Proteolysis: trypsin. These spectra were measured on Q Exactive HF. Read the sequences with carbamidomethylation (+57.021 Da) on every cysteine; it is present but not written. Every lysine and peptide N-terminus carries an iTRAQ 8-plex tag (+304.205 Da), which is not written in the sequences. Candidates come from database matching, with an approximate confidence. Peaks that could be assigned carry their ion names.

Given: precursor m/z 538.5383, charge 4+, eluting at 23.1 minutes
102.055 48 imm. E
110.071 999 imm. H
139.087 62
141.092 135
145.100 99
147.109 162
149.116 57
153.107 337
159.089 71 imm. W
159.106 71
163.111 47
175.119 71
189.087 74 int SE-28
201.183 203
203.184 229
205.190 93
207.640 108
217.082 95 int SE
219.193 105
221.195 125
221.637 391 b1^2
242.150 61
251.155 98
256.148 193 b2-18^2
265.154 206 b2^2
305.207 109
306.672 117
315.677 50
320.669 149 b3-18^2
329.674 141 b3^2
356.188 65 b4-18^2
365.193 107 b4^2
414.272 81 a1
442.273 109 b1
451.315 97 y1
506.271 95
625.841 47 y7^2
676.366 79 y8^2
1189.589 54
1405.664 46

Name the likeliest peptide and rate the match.
1) HSEAATAQREEWK 99%